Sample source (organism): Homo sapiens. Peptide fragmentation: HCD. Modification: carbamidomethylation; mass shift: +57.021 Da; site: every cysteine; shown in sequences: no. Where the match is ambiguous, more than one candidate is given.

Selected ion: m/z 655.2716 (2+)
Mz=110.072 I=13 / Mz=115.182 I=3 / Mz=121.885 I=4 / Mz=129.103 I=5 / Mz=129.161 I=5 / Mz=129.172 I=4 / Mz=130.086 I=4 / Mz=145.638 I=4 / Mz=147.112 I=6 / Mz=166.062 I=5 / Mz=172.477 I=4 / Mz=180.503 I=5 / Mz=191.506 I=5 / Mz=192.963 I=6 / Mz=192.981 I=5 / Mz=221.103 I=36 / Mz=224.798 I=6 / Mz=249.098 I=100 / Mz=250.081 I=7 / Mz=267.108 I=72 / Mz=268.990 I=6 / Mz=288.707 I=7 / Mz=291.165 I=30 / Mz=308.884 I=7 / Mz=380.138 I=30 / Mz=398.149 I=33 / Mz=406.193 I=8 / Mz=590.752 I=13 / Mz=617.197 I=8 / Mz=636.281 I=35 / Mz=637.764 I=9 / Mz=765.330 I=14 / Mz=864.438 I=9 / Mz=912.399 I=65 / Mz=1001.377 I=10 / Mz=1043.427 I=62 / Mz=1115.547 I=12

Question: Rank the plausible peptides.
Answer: EHMFETEDGSK (confidence 99%)

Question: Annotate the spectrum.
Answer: [(147.112, "y1"), (291.165, "y3"), (406.193, "y4"), (636.281, "y6"), (765.330, "y7"), (912.399, "y8"), (1043.427, "y9"), (590.752, "y10++"), (267.108, "b2"), (398.149, "b3"), (129.103, "y1-H2O"), (130.086, "y1-NH3"), (249.098, "b2-H2O"), (380.138, "b3-H2O"), (1001.377, "b8-H2O"), (110.072, "imm H")]

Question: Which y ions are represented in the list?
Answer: y1, y3, y4, y6, y7, y8, y9 and y10.

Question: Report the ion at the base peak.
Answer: For m/z 249.098, the assignment is b2-H2O: the first 2 residues (EH), charge 1+ after loss of water.

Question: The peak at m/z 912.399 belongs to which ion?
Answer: What appears at m/z 912.399 is y8, namely the last 8 residues (FETEDGSK), charge 1+.

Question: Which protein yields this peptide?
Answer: Spindlin-1 (SPIN1, Q9Y657), residues 138 to 148.